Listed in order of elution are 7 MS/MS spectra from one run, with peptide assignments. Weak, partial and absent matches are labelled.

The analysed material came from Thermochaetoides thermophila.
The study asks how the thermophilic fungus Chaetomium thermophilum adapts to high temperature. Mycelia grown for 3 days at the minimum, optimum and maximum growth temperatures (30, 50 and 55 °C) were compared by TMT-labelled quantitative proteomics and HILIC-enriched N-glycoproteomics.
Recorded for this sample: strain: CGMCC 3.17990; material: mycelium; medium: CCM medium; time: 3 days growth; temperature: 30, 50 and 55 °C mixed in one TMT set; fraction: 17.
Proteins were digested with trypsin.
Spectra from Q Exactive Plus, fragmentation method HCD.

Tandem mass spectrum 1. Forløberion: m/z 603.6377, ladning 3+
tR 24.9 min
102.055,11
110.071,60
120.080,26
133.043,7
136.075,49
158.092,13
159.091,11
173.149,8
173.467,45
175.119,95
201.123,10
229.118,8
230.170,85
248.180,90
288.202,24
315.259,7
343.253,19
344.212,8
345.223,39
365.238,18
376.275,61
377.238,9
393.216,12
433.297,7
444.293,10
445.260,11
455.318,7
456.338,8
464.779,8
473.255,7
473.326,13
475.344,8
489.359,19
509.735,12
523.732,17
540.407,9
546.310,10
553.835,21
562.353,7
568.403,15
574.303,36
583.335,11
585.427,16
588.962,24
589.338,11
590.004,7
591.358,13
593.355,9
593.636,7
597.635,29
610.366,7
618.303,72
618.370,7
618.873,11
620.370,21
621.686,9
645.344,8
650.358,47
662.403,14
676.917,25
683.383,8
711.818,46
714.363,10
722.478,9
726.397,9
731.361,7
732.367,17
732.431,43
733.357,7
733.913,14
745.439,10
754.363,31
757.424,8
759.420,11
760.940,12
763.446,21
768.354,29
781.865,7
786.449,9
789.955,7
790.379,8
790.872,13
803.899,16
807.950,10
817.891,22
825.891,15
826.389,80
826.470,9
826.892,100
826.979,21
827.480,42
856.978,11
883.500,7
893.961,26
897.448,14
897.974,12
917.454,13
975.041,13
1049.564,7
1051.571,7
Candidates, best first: {"[+229.1629]-NTEASYETAFGIVR with a sodium ion in place of a proton (+21.982 Da); the site is not settled": "90%"}
Fragment assignments: E immonium at 102.055, F immonium at 120.080, Y immonium at 136.075, y1-NH3 at 158.092, y1 at 175.119, whole tag at 230.170, b1 at 344.212, y4 at 444.293, b2 at 445.260, a3 at 546.310, b3 at 574.303, y5 at 591.358, precursor-H2O+++ at 597.635, y11++ at 618.303, b4 at 645.344, y6 at 662.403, b5-H2O at 714.363, b5 at 732.367, y13++ at 733.357, y7-H2O at 745.439, y7 at 763.446, y8-NH3 at 897.448

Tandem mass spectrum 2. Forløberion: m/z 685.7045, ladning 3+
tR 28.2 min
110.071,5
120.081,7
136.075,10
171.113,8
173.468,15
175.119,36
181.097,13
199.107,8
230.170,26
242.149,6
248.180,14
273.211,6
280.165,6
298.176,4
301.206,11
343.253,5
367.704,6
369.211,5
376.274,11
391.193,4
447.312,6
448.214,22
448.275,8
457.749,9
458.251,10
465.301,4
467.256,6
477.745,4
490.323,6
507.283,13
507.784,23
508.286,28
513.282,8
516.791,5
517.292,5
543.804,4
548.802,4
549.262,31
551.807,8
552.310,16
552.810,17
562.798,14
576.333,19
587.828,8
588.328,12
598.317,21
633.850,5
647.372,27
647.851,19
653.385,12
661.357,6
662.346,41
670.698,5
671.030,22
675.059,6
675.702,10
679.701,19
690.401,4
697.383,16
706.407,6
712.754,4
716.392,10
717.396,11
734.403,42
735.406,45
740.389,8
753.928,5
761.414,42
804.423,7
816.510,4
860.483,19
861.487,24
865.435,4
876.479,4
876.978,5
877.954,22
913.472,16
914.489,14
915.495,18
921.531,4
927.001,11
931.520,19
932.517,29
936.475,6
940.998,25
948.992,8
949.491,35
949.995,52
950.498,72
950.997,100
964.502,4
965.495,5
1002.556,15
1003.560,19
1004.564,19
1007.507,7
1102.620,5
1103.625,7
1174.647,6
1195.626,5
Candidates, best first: unassigned

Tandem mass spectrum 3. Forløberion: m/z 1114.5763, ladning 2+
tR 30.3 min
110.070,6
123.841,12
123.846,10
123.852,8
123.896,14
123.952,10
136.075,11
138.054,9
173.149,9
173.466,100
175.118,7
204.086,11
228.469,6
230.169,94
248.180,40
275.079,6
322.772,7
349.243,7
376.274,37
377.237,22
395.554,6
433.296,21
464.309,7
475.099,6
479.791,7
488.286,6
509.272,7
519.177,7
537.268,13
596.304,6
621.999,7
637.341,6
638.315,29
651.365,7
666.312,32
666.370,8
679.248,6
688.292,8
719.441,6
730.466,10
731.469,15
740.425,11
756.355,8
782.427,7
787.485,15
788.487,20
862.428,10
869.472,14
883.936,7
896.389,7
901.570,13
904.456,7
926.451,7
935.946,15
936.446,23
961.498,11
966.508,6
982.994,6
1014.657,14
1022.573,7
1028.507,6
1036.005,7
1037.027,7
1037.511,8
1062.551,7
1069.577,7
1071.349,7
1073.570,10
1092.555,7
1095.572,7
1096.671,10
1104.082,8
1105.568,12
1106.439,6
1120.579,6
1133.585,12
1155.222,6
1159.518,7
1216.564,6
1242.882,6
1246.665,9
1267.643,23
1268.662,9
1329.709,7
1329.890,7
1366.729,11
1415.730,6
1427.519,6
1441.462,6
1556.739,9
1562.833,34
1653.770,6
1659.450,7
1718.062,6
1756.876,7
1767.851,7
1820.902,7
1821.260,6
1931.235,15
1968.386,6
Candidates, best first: {"[+229.1629]-FC[+57.0215]EPVVTAPEEWVGK[+229.1629] + a sodium ion in place of a proton (+21.982 Da) (site open)": "90%"}
Fragment assignments: whole tag at 230.169, a1 at 349.243, y1 at 376.274, b1 at 377.237, y2 at 433.296, a2 at 509.272, b2 at 537.268, a3 at 638.315, b3 at 666.312, b5 at 862.428, y5 at 869.472, y14++ at 926.451, b6 at 961.498, b7 at 1062.551, y7 at 1095.572, precursor-H2O++ at 1105.568, b8 at 1133.585, y9 at 1267.643, y10 at 1366.729, y12 at 1562.833

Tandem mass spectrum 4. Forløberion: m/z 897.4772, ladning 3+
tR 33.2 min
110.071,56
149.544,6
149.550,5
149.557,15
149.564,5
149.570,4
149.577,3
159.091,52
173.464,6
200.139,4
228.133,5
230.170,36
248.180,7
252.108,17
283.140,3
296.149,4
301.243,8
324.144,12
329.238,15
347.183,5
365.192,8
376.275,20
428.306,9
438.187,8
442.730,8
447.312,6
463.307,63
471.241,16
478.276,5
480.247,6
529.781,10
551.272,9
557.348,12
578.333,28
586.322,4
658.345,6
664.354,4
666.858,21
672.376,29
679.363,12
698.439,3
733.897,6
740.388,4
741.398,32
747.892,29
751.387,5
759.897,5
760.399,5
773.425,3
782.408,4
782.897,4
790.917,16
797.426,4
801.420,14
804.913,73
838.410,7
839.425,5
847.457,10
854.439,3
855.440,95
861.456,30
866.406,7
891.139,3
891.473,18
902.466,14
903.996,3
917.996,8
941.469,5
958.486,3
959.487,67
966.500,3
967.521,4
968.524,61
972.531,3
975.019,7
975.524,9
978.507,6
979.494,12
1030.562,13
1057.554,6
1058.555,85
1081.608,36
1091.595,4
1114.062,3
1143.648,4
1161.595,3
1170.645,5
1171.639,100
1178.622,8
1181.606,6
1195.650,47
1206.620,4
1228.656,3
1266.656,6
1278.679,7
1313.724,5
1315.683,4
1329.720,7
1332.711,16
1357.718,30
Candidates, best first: {"[+229.1629]-VVEDETGVLWHNLINYDSK[+229.1629] as its M+1 isotope": "99%"}
Fragment assignments: H immonium at 110.071, W immonium at 159.091, internal NL-CO at 200.139, internal NL at 228.133, whole tag at 230.170, internal HN at 252.108, internal WH-CO at 296.149, a1 at 301.243, internal WH at 324.144, b1 at 329.238, internal HNL at 365.192, y1 at 376.275, b2 at 428.306, internal WHN at 438.187, y2 at 463.307, internal HNLI at 478.276, internal LWHN at 551.272, b3 at 557.348, y3 at 578.333, y9-NH3++ at 658.345, y9++ at 666.858, b4 at 672.376, y4 at 741.398, b11++ at 747.892, y10-NH3++ at 751.387, y10++ at 759.897, y10++ isotope at 760.399, a5 at 773.425, b5 at 801.420, b12++ at 804.913, y5-NH3 at 838.410, y5 at 855.440, b13++ at 861.456, precursor-H2O+++ at 891.139, precursor-NH3+++ at 891.473, b6 at 902.466, b14++ at 917.996, b7-H2O at 941.469, b7 at 959.487, b15-NH3++ at 966.500, y6 at 968.524, b15++ at 975.019, b15++ isotope at 975.524, a8 at 1030.562, b8 at 1058.555, y7 at 1081.608, b17++ at 1114.062, a9 at 1143.648, b9 at 1171.639, y8-NH3 at 1178.622, y8 at 1195.650, y9-NH3 at 1315.683, a10 at 1329.720, y9 at 1332.711, b10 at 1357.718

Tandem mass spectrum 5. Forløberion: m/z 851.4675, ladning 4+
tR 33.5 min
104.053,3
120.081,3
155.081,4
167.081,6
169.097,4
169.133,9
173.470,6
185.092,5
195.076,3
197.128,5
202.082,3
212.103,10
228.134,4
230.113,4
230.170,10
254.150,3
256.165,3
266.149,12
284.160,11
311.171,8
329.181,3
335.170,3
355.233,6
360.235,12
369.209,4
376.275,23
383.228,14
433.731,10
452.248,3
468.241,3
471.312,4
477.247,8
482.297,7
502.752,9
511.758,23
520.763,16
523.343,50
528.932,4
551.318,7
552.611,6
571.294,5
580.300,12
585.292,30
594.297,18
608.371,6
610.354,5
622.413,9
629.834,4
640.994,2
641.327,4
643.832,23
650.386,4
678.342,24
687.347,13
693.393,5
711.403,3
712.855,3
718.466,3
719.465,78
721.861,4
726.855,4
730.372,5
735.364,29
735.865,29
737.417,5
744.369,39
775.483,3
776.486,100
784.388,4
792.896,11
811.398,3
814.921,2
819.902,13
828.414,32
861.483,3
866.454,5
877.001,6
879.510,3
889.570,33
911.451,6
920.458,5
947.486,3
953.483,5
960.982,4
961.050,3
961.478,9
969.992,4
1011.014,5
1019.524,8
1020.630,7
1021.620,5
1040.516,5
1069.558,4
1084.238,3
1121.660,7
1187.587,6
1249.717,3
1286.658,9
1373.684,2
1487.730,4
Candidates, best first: {"[+229.1629]-QLHEESSFVSNPAPSVVVQTM[+15.9949]LGPVFK[+229.1629] as its M+1 isotope": "90%"}
Fragment assignments: M immonium at 104.053, F immonium at 120.081, internal GP at 155.081, internal PS-H2O at 167.081, internal PA at 169.097, internal PV-CO at 169.133, internal PS at 185.092, internal PV at 197.128, internal SN at 202.082, internal NP at 212.103, internal VQ at 228.134, internal QT at 230.113, whole tag at 230.170, internal GPV at 254.150, internal PAP at 266.149, internal PSV at 284.160, internal VQT-H2O at 311.171, internal VQT at 329.181, y4++ at 360.235, b4++ at 369.209, y1 at 376.275, internal PSVV at 383.228, b5++ at 433.731, internal PAPSV at 452.248, b6-H2O++ at 468.241, b2 at 471.312, b6++ at 477.247, internal PSVVV at 482.297, b7-H2O++ at 511.758, b7++ at 520.763, y2 at 523.343, internal PAPSVV at 551.318, b8-H2O++ at 585.292, b8++ at 594.297, b3 at 608.371, internal PSVVVQ at 610.354, y3 at 622.413, b9++ at 643.832, b10-H2O++ at 678.342, b10++ at 687.347, y4 at 719.465, b11-H2O++ at 735.364, b11-H2O++ isotope at 735.865, b4 at 737.417, b11++ at 744.369, y5 at 776.486, b12-NH3++ at 784.388, b12++ at 792.896, b13-NH3++ at 819.902, b13++ at 828.414, b5 at 866.454, y6 at 889.570, b15-H2O++ at 911.451, b15++ at 920.458, b6 at 953.483, b16-H2O++ at 960.982, b16-NH3++ at 961.478, b16++ at 969.992, b17-NH3++ at 1011.014, b17++ at 1019.524, b7 at 1040.516, b8 at 1187.587, b9 at 1286.658, b10 at 1373.684, b11 at 1487.730

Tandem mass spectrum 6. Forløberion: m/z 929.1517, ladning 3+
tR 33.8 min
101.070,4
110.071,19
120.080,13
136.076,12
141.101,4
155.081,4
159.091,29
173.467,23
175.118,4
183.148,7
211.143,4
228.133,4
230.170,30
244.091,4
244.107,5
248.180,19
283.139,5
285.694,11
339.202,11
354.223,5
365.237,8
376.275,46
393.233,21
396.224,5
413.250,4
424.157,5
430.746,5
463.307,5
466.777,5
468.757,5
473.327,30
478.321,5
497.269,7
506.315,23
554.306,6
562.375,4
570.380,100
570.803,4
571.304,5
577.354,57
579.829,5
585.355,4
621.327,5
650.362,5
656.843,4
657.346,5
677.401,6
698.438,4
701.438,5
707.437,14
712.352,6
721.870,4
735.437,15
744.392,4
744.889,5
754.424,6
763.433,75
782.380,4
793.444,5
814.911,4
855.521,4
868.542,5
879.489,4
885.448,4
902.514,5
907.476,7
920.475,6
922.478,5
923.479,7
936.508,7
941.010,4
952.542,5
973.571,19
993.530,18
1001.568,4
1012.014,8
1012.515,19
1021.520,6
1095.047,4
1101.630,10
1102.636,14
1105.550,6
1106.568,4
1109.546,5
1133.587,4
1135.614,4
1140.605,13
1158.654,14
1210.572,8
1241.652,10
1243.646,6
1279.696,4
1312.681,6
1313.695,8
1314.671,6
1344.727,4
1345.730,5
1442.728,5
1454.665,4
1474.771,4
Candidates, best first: {"[+229.1629]-YIAWPLQGWQ[+0.9840]ATFGGGDHPPK[+229.1629]": "95%"}
Fragment assignments: Q immonium at 101.070, H immonium at 110.071, F immonium at 120.080, Y immonium at 136.076, W immonium at 159.091, internal PL-CO at 183.148, internal PL at 211.143, whole tag at 230.170, internal GW at 244.107, y3++ at 285.694, internal PLQ at 339.202, y4++ at 354.223, a1 at 365.237, y1 at 376.275, b1 at 393.233, internal PLQG at 396.224, y7++ at 468.757, y2 at 473.327, a2 at 478.321, y8++ at 497.269, b2 at 506.315, y3 at 570.380, y9++ at 570.803, y9++ isotope at 571.304, b3 at 577.354, y10++ at 621.327, y11++ at 656.843, y11++ isotope at 657.346, y4 at 707.437, a4 at 735.437, b4 at 763.433, y6 at 879.489, precursor-NH3+++ at 923.479, y7 at 936.508, b6 at 973.571, y8 at 993.530, y17++ at 1012.014, b7 at 1101.630, b7 isotope at 1102.636, y9 at 1140.605, b8 at 1158.654, y10 at 1241.652, y11 at 1312.681, y11 isotope at 1313.695, b9 at 1344.727, b9 isotope at 1345.730

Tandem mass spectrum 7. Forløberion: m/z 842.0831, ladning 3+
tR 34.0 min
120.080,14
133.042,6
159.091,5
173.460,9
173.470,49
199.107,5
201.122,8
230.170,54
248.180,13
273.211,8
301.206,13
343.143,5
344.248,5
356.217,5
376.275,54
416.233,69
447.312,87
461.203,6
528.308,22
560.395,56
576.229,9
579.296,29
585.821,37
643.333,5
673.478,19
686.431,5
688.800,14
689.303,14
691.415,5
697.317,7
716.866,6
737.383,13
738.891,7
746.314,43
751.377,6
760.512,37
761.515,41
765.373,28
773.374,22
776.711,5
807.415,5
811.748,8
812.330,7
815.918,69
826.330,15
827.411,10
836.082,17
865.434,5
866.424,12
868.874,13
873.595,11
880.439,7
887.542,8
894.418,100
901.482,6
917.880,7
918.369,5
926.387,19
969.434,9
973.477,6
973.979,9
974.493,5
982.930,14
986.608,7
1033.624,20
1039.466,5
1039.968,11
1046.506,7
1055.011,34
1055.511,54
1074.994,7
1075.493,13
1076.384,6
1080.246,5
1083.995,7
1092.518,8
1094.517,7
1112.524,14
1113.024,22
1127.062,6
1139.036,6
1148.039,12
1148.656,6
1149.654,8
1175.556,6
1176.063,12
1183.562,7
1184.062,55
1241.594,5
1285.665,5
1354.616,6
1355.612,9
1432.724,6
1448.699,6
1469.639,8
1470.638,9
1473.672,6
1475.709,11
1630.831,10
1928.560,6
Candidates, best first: {"[+229.1629]-ADYWEPTFDDC[+57.0215]ISLLAK[+229.1629] and a sodium ion in place of a proton (+21.982 Da), position not fixed by the fragments": "90%"}
Fragment assignments: F immonium at 120.080, C(cam) immonium at 133.042, W immonium at 159.091, internal PT at 199.107, internal IS at 201.122, whole tag at 230.170, a1 at 273.211, b1 at 301.206, y1 at 376.275, b2 at 416.233, y2 at 447.312, internal PTFD at 461.203, y3 at 560.395, b3 at 579.296, y8++ at 585.821, y9++ at 643.333, y4 at 673.478, y10++ at 716.866, a4 at 737.383, y5 at 760.512, b4 at 765.373, y12++ at 815.918, precursor-H2O+++ at 836.082, a5 at 866.424, y6 at 873.595, y13++ at 880.439, b5 at 894.418, y14++ at 973.477, y14++ isotope at 973.979, y7 at 1033.624, y15++ at 1055.011, y15++ isotope at 1055.511, b7 at 1092.518, y16++ at 1112.524, y16++ isotope at 1113.024, y9 at 1285.665, b9 at 1354.616, b9 isotope at 1355.612, y10 at 1432.724, y12 at 1630.831